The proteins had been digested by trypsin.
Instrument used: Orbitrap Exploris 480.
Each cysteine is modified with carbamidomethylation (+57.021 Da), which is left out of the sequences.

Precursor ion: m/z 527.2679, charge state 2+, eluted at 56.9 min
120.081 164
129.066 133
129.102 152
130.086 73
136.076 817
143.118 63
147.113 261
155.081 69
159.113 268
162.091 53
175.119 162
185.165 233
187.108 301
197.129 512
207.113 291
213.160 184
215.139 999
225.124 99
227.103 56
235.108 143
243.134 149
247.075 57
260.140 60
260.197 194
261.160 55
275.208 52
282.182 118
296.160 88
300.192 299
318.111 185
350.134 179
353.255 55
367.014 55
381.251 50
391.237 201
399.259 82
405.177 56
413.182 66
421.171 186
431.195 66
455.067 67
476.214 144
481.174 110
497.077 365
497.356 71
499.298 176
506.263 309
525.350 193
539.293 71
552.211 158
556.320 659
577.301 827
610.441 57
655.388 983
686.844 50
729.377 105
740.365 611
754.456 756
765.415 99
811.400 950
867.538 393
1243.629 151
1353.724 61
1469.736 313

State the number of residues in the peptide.
9 residues.

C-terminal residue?
Lysine, K.

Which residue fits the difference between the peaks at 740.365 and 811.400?
The gap equals 71.035 and corresponds to alanine (A), which has a residue mass of 71.037.

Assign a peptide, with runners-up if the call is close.
EIAYADMIK
Match confidence: near certain

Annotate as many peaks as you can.
- 129.102: y(1)-H2O
- 130.086: y(1)-NH3
- 136.076: immonium Y
- 147.113: y(1)
- 215.139: a(2)
- 225.124: b(2)-H2O
- 243.134: b(2)
- 260.197: y(2)
- 296.160: b(3)-H2O
- 318.111: ADM internal
- 350.134: YAD internal
- 391.237: y(3)
- 421.171: AYAD internal
- 431.195: ADMI internal
- 481.174: YADM internal
- 506.263: y(4)
- 577.301: y(5)
- 740.365: y(6)
- 811.400: y(7)